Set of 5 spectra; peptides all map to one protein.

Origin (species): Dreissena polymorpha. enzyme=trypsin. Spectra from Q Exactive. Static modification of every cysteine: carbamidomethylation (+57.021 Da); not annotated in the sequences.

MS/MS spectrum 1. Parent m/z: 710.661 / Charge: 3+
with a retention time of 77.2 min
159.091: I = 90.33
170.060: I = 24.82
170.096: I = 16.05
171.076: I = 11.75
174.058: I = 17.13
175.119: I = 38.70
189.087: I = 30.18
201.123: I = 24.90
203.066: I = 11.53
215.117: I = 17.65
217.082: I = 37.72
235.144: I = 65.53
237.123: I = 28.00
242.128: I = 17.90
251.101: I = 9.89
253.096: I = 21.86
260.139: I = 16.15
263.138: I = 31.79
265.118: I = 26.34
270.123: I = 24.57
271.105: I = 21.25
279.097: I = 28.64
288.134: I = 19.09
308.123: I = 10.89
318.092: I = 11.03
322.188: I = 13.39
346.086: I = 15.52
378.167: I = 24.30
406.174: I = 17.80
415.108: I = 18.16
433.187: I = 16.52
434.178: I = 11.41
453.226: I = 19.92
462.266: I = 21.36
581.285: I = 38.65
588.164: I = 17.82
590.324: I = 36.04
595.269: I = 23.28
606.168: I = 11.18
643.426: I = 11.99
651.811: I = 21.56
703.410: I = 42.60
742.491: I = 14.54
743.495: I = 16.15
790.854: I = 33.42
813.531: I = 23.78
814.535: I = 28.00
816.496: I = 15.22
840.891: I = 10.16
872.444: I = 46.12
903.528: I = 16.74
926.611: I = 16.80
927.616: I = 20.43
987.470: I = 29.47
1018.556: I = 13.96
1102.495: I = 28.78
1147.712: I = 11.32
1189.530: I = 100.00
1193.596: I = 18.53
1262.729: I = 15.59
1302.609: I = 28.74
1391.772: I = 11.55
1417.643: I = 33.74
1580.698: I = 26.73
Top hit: WTYVYDISDDYKQMFR - 0.99
Peaks accounted for:
m/z 175.119: y_1
m/z 322.188: y_2
m/z 453.226: y_3
m/z 581.285: y_4
m/z 872.444: y_6
m/z 987.470: y_7
m/z 1102.495: y_8
m/z 1189.530: y_9
m/z 595.269: y_9^2
m/z 1302.609: y_10
m/z 651.811: y_10^2
m/z 1417.643: y_11
m/z 1580.698: y_12
m/z 790.854: y_12^2
m/z 288.134: b_2
m/z 270.123: b_2-18
m/z 433.187: b_3-18
m/z 260.139: a_2
m/z 201.123: internal IS
m/z 203.066: internal SD
m/z 235.144: internal YV-28
m/z 237.123: internal TY-28
m/z 251.101: internal YD-28
m/z 263.138: internal YV
m/z 265.118: internal TY
m/z 279.097: internal YD
m/z 318.092: internal SDD
m/z 378.167: internal VYD
m/z 159.091: immonium W

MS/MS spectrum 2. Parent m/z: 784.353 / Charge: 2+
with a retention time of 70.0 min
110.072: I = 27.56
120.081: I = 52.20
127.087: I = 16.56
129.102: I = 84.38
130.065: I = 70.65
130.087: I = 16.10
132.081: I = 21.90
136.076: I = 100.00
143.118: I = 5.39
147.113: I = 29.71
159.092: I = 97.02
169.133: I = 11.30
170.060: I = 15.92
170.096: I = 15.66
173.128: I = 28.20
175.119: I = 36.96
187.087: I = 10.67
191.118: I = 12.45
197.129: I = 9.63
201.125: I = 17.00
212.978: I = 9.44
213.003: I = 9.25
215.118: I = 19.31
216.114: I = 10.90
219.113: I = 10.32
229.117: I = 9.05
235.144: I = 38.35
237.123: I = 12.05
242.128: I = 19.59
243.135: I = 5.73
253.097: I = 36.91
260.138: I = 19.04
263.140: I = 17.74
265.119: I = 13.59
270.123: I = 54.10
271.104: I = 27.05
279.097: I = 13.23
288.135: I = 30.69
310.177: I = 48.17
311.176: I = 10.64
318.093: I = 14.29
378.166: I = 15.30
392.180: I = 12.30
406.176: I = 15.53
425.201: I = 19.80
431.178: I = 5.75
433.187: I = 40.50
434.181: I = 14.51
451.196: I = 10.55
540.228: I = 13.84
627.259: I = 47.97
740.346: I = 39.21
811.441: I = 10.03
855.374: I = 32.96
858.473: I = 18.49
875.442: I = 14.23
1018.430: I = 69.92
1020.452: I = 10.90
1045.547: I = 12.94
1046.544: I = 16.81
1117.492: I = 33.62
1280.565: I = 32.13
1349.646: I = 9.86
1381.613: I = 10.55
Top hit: WTYVYDISDDYK - 0.99
Peaks accounted for:
m/z 147.113: y_1
m/z 310.177: y_2
m/z 425.201: y_3
m/z 540.228: y_4
m/z 627.259: y_5
m/z 740.346: y_6
m/z 855.374: y_7
m/z 1018.430: y_8
m/z 1117.492: y_9
m/z 1280.565: y_10
m/z 1381.613: y_11
m/z 288.135: b_2
m/z 451.196: b_3
m/z 129.102: y_1-18
m/z 130.087: y_1-17
m/z 270.123: b_2-18
m/z 433.187: b_3-18
m/z 260.138: a_2
m/z 173.128: internal IS-28
m/z 201.125: internal IS
m/z 229.117: internal DI
m/z 235.144: internal YV-28
m/z 237.123: internal TY-28
m/z 263.140: internal YV
m/z 265.119: internal TY
m/z 279.097: internal YD
m/z 318.093: internal SDD
m/z 378.166: internal VYD
m/z 392.180: internal YDI
m/z 431.178: internal DISD
m/z 136.076: immonium Y
m/z 159.092: immonium W

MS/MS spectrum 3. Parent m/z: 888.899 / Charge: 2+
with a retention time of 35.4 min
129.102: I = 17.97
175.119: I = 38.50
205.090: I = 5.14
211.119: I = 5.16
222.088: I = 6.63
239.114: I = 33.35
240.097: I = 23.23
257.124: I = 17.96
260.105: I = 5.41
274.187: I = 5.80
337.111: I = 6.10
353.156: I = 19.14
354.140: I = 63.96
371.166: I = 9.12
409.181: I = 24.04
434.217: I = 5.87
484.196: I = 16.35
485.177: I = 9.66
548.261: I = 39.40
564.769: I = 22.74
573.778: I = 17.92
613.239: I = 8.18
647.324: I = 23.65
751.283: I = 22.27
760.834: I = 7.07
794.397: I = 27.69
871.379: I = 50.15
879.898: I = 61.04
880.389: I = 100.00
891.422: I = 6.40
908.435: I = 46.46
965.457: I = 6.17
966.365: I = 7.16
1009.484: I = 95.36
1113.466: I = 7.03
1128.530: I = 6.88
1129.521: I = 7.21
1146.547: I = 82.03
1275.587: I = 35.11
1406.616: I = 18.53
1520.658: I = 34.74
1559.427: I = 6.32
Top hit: QQNMEHTNFVNCVR - 0.99
Peaks accounted for:
m/z 175.119: y_1
m/z 274.187: y_2
m/z 434.217: y_3
m/z 548.261: y_4
m/z 647.324: y_5
m/z 794.397: y_6
m/z 908.435: y_7
m/z 1009.484: y_8
m/z 1146.547: y_9
m/z 573.778: y_9^2
m/z 1275.587: y_10
m/z 1406.616: y_11
m/z 1520.658: y_12
m/z 760.834: y_12^2
m/z 257.124: b_2
m/z 371.166: b_3
m/z 891.422: y_7-17
m/z 1128.530: y_9-18
m/z 1129.521: y_9-17
m/z 564.769: y_9-18^2
m/z 239.114: b_2-18
m/z 240.097: b_2-17
m/z 353.156: b_3-18
m/z 354.140: b_3-17
m/z 484.196: b_4-18
m/z 485.177: b_4-17
m/z 613.239: b_5-18
m/z 751.283: b_6-17
m/z 966.365: b_8-17
m/z 879.898: p-18^2
m/z 880.389: p-17^2
m/z 260.105: internal CV

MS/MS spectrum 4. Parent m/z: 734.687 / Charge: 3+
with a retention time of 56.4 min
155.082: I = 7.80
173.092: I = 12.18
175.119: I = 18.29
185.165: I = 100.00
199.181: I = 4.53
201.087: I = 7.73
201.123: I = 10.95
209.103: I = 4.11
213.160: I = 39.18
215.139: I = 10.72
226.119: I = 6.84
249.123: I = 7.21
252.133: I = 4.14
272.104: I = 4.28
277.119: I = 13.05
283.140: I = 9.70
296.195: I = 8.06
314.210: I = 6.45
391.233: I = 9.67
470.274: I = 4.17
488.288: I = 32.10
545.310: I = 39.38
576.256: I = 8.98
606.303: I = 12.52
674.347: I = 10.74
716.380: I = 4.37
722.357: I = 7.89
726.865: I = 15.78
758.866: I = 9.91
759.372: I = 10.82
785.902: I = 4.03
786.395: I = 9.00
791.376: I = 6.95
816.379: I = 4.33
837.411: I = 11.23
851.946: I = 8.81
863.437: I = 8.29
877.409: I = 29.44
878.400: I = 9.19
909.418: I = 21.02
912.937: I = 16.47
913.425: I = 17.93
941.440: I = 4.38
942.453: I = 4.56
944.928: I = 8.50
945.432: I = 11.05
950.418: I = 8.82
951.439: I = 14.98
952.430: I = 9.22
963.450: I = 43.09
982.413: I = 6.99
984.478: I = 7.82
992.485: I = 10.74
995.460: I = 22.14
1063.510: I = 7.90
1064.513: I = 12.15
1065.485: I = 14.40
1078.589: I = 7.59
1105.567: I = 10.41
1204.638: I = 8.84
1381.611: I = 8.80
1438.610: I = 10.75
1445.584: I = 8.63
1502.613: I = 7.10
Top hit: LVTAGEDM[Oxidation]RTQFYEGPPFK - 0.99
Peaks accounted for:
m/z 391.233: y_3
m/z 488.288: y_4
m/z 545.310: y_5
m/z 674.347: y_6
m/z 837.411: y_7
m/z 984.478: y_8
m/z 758.866: y_12^2
m/z 816.379: y_13^2
m/z 909.418: y_15^2
m/z 944.928: y_16^2
m/z 995.460: y_17^2
m/z 213.160: b_2
m/z 314.210: b_3
m/z 470.274: y_4-18
m/z 726.865: y_12-64^2
m/z 877.409: y_15-64^2
m/z 963.450: y_17-64^2
m/z 296.195: b_3-18
m/z 185.165: a_2
m/z 252.133: internal GPP
m/z 759.372: y_12^2 isotope
m/z 945.432: y_16^2 isotope

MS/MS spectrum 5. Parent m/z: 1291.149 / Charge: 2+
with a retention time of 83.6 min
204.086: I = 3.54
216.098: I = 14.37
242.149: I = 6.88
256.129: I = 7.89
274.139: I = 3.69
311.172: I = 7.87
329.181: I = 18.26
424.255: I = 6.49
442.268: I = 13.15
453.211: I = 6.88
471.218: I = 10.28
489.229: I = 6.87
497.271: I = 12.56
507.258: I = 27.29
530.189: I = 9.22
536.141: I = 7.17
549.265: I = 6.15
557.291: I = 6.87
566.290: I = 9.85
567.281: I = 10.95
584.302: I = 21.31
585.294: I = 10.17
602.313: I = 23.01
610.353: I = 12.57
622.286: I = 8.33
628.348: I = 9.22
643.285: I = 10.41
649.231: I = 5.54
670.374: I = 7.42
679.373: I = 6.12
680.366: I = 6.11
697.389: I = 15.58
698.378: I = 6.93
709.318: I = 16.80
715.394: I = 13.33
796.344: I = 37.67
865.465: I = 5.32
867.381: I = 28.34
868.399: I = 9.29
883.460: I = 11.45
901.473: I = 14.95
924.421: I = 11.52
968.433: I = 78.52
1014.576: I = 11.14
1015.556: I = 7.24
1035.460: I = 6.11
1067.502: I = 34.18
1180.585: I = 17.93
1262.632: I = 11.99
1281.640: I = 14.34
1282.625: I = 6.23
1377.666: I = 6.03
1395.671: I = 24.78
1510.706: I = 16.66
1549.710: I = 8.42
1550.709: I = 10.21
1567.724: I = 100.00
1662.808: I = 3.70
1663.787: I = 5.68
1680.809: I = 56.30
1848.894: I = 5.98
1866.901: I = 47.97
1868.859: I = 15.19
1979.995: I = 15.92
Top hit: SSVSQLLWLGDNTLVTASSDCSIK - 0.99
Peaks accounted for:
m/z 507.258: y_4
m/z 622.286: y_5
m/z 709.318: y_6
m/z 796.344: y_7
m/z 867.381: y_8
m/z 968.433: y_9
m/z 1067.502: y_10
m/z 1180.585: y_11
m/z 1281.640: y_12
m/z 1395.671: y_13
m/z 1510.706: y_14
m/z 1567.724: y_15
m/z 1680.809: y_16
m/z 1866.901: y_17
m/z 274.139: b_3
m/z 489.229: b_5
m/z 602.313: b_6
m/z 715.394: b_7
m/z 901.473: b_8
m/z 1377.666: y_13-18
m/z 1549.710: y_15-18
m/z 1550.709: y_15-17
m/z 1662.808: y_16-18
m/z 1663.787: y_16-17
m/z 256.129: b_3-18
m/z 471.218: b_5-18
m/z 584.302: b_6-18
m/z 697.389: b_7-18
m/z 698.378: b_7-17
m/z 883.460: b_8-18
m/z 1282.625: p-17^2
m/z 216.098: internal SQ
m/z 242.149: internal QL
m/z 311.172: internal SQL-18
m/z 329.181: internal SQL
m/z 442.268: internal SQLL

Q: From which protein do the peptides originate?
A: Actin-interacting protein 1 (DPMN_067176, A0A9D4BL51).

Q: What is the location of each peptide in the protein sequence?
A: LVTAGEDMRTQFYEGPPFK (163-181), QQNMEHTNFVNCVR (184-197), WTYVYDISDDYK (510-521), WTYVYDISDDYKQMFR (510-525), SSVSQLLWLGDNTLVTASSDCSIK (578-601).

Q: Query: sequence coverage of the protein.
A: 73 of 607 residues; coverage 12%.